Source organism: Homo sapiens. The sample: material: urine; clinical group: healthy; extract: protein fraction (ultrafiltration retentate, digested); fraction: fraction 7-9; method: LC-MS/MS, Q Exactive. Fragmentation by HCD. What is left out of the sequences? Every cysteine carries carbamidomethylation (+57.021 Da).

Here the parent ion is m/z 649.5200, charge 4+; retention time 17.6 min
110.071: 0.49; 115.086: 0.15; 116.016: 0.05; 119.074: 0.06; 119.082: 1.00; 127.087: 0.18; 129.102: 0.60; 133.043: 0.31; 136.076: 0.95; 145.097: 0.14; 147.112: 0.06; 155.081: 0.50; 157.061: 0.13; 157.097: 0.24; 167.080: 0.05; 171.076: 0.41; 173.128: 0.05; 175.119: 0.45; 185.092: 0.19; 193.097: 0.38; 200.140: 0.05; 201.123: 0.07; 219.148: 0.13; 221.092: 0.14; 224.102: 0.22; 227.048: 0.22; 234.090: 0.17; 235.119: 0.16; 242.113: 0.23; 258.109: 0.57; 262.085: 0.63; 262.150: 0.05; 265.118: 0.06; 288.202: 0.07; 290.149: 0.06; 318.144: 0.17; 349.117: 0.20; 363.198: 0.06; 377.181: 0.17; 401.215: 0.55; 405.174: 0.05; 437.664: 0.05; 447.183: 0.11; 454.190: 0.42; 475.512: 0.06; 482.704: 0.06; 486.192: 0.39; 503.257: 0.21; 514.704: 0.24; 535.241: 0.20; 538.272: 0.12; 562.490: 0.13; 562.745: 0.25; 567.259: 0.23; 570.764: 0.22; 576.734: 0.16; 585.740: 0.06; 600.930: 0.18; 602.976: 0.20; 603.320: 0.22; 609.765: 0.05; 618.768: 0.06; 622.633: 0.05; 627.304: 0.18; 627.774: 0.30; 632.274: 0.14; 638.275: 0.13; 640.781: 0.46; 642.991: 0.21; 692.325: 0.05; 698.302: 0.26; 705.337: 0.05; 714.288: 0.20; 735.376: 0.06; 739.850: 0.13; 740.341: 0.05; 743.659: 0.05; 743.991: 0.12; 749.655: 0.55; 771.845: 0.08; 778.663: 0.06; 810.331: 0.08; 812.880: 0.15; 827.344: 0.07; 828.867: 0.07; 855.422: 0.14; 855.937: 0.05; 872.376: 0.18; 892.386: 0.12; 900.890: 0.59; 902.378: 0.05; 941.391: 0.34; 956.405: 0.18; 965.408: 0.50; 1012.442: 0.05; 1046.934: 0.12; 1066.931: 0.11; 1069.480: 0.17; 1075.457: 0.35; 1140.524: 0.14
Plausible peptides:
#1 TCSPGYEGSNCELAKNECHPER (confidence 0.99)
Modified residues: only the fixed ones | Mass error: -2.9 ppm | Bond coverage: 18 of 21 | Protein: Vitamin K-dependent protein Z (PROZ, P22891) | Location: 112-133 | Protein's organism: Homo sapiens
Assignments: 136.076 imm Y, 262.085 b2, 900.890 y15^2, 401.215 y3, 749.655 y19^3, 965.408 y16^2, 155.081 internal-PG, 110.071 imm H, 175.119 y1, 193.097 internal-GY-CO, 1075.457 y18^2, 941.391 y7, 133.043 imm C(cam), 698.302 y5, 562.745 y19^4 13C, 157.097 internal-SP-CO, 242.113 internal-SPG, 570.764 y9^2, 224.102 internal-SPG-H2O, 535.241 y8^2, 349.117 b3, 185.092 internal-SP, 627.304 y10^2, 600.930 y15^3, 127.087 internal-PG-CO, 872.376 y14^2, 956.405 y16-H2O^2, 234.090 a2, 318.144 internal-PGY, 1069.480 y8, 235.119 internal-HP, 1140.524 y9, 221.092 internal-GY, 562.490 y19^4, 892.386 y15-NH3^2, 1046.934 y17^2, 538.272 y4, 1066.931 y18-NH3^2, 810.331 y6-NH3, 771.845 y12^2, 828.867 y13^2, 827.344 y6, 778.663 y20^3, 405.174 y6-H2O^2, 200.140 internal-AK, 167.080 internal-SP-H2O